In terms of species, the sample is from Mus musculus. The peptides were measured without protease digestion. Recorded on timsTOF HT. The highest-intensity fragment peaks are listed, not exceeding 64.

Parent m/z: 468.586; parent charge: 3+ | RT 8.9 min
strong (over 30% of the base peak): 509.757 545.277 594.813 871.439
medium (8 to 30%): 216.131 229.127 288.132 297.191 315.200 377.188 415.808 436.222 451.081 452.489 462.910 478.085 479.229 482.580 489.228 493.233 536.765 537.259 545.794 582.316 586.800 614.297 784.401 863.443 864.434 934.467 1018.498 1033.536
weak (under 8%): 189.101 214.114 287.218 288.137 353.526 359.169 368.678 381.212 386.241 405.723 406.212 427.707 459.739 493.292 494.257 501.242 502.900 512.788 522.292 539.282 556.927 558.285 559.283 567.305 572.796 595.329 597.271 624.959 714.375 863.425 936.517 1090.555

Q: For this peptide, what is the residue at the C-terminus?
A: Histidine (H).

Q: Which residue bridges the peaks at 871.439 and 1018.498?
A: Taking the difference yields 147.059, in agreement with phenylalanine (F), residue mass 147.068.

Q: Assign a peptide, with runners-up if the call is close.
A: SKVAFSAVRSTNH (prob. 0.99)

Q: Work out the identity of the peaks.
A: b(2) at 216.131, b(3)-18 at 297.191, b(3) at 315.200, b(4) at 386.241, y(8)-17^2 at 427.707, y(8)^2 at 436.222, parent-17^3 at 462.910, y(9)-17^2 at 501.242, y(9)^2 at 509.757, y(10)-17^2 at 536.765, y(10)^2 at 545.277, y(11)^2 at 594.813, y(5)-17 at 597.271, y(5) at 614.297, y(7) at 784.401, y(8) at 871.439, y(9) at 1018.498

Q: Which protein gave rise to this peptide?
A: Cerebellin-4 (Cbln4, Q8BME9), residues 66 to 78.

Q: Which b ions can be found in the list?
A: b2, b3 and b4.

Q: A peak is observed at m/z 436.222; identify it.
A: m/z 436.222 is identified as y(8)^2, representing the last 8 residues (SAVRSTNH), charge 2+.